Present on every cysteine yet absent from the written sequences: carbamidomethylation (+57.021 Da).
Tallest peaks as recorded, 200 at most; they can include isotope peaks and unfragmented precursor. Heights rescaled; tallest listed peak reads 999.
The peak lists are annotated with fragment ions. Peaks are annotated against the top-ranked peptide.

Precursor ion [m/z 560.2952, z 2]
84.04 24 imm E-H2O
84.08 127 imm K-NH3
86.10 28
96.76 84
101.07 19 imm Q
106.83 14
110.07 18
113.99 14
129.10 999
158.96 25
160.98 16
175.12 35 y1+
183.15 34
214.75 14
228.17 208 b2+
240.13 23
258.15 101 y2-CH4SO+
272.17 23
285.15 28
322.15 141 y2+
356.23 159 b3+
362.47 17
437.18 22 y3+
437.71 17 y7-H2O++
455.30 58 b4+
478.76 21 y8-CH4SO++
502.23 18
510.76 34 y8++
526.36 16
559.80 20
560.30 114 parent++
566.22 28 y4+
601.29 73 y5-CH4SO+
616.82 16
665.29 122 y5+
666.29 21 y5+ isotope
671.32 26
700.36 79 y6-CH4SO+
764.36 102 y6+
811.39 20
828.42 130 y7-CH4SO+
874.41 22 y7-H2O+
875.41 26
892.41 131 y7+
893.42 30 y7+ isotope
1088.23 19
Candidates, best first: {"VKQVVEDM(+15.99)R": "confident, 99%"}
Chemical formula: C46H82N14O16S | Monoisotopic mass: 1118.5754 Da | Precursor error: +0.4 ppm | Matched intensity: 55% | Backbone bonds with an ion: 8 of 8 | Observed mass: 1118.576 Da | Order not shown by the fragments: none

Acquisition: Source species: Trichoplax sp. H2. Sample conditions: material: whole animals. Digestion protease: trypsin. Note that the data were acquired on Q Exactive with HCD fragmentation.